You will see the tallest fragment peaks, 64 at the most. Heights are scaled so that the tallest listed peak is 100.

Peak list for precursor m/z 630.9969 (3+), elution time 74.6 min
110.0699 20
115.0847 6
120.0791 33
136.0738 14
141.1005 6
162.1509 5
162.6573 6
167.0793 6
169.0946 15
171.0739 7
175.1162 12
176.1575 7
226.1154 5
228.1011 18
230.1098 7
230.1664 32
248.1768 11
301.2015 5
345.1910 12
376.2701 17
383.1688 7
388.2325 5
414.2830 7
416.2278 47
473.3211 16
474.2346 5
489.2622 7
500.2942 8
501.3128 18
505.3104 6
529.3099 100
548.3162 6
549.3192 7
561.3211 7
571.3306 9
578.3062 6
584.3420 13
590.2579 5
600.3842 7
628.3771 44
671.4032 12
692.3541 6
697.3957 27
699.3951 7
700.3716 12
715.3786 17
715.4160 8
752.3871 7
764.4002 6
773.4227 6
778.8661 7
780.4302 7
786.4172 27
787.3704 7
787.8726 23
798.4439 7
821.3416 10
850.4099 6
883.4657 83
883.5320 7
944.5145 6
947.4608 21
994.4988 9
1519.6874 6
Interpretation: (+229.16)-DAIVSTQPAMM(+15.99)VNLR (60%); or (+229.16)-DAIVSTQPAM(+15.99)MVNLR (40%)
Positional isomers that this scan does not fully resolve.
Neutral mass: 1889.969 Da
Fragment matches, assuming the first:
  529.3099 b(3)+
  883.4657 y(8)-CH4SO+
  416.2278 b(2)+
  628.3771 b(4)+
  230.1664 intact tag
  786.4172 y(7)-CH4SO+
  697.3957 b(5)-H2O+
  947.4608 y(8)+
  501.3128 y(4)+
  715.3786 y(6)-CH4SO+
  584.3420 y(5)-CH4SO+
  175.1162 y(1)+
  345.1910 b(1)+
  715.4160 b(5)+
  798.4439 b(6)-H2O+
  600.3842 a(4)+
  850.4099 y(7)+
  944.5145 b(7)+
  474.2346 y(8)++
  388.2325 a(2)+

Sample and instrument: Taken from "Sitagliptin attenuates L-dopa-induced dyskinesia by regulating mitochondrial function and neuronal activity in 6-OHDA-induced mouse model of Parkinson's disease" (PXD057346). Organism of origin: Mus musculus. Experimental condition: run type: fraction series; material: striatum; mixed conditions: vehicle + L-dopa and sitagliptin + L-dopa; fraction: fraction 05. Digestion: trypsin. Setup: Orbitrap Exploris 240, HCD.